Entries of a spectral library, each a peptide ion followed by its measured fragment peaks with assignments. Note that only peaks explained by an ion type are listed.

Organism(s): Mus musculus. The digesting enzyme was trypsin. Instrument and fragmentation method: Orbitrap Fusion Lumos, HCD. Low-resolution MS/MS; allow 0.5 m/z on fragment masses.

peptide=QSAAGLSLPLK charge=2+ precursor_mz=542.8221
1) 129.12,82 [y1-H2O+]
2) 147.06,70 [y1+]
3) 260.17,31 [y2+]
4) 270.20,26 [b3-NH3+ or y5-H2O++]
5) 341.23,28 [b4-NH3+]
6) 357.27,73 [y3+]
7) 398.17,30 [b5-NH3+]
8) 533.67,100 [parent-H2O++]
9) 557.37,48 [y5+]
10) 670.50,19 [y6+]
11) 727.50,56 [y7+]
12) 798.49,36 [y8+]
13) 799.62,21 [y8+ M+1]
14) 869.66,36 [y9+]
15) 870.56,17 [y9+ M+1]
16) 920.44,8 [b10-H2O+]
17) 921.59,8 [b10-NH3+]
18) 956.73,15 [y10+]
Chance of being right: 0.99

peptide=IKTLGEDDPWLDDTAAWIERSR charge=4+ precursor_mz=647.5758
1) 159.04,15 [imm(W)]
2) 242.08,5 [b2+]
3) 418.40,6 [y3+]
4) 478.46,6 [y12+++]
5) 494.94,7 [y8++]
6) 545.39,24 [y9++]
7) 572.76,38 [y14+++]
8) 578.40,11 [b10++]
9) 602.99,22 [y10++]
10) 660.47,92 [y5+ or y11++]
11) 708.00,5 [y12-H2O++]
12) 717.07,100 [y12++]
13) 810.03,27 [y13++]
14) 858.58,21 [y14++]
15) 872.39,12 [b8+]
16) 969.60,3 [b9+]
17) 973.69,3 [y16++]
18) 1155.60,10 [b10+]
19) 1156.62,8 [b10+ M+1]
Chance of being right: 0.99

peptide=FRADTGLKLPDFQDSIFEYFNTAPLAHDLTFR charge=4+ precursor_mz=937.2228
1) 136.10,27 [imm(Y)]
2) 175.22,11 [y1+]
3) 430.31,9 [y7++]
4) 502.00,32 [b9++]
5) 535.49,100 [y9++]
6) 591.17,20 [b5+]
7) 607.72,9 [b11++]
8) 761.46,19 [b7+]
9) 788.21,22 [y6+]
10) 869.73,41 [b22+++]
11) 1002.55,27 [b9+]
12) 1041.18,60 [b18++]
13) 1069.59,80 [y9+]
14) 1070.65,63 [y9+ M+1]
15) 1122.92,45 [b19++]
16) 1129.16,13 [y19++]
17) 1196.50,31 [b20++]
18) 1266.43,15 [y21++]
19) 1480.04,11 [b26++]
Chance of being right: 0.99

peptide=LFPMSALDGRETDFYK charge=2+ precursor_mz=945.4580
1) 129.21,18 [y1-H2O+]
2) 136.00,6 [imm(Y)]
3) 147.19,10 [y1+]
4) 233.23,9 [a2+]
5) 261.16,12 [b2+]
6) 310.41,11 [y2+]
7) 457.27,10 [y3+]
8) 572.52,8 [y4+]
9) 742.35,7 [b7-H2O+]
10) 815.56,100 [y14++]
11) 889.28,13 [y15++]
12) 932.34,11 [b9+]
13) 1015.48,10 [y8+]
14) 1130.36,19 [y9+]
15) 1131.50,8 [y9+ M+1]
16) 1433.72,7 [b13+]
17) 1532.72,6 [y13+]
Chance of being right: 0.99

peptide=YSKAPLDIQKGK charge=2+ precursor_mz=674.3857
1) 129.07,82 [y1-H2O+]
2) 204.18,23 [y2+]
3) 223.16,10 [a2+]
4) 251.19,8 [b2+]
5) 315.15,4 [y3-NH3+]
6) 332.22,6 [y3+]
7) 361.15,6 [b3-H2O+]
8) 379.34,27 [b3+]
9) 380.23,7 [b3+ M+1]
10) 432.28,37 [b4-H2O+]
11) 450.15,59 [b4+ or y8++]
12) 460.33,7 [y4+]
13) 485.48,11 [y9++]
14) 549.56,51 [y10++]
15) 573.36,14 [y5+]
16) 601.42,13 [b11++]
17) 665.60,69 [parent-H2O++]
18) 898.57,100 [y8+]
19) 899.59,54 [y8+ M+1]
20) 969.59,44 [y9+]
21) 970.67,31 [y9+ M+1]
22) 1016.67,3 [b9+]
23) 1017.50,2 [b9+ M+1]
24) 1097.77,7 [y10+]
Chance of being right: 0.99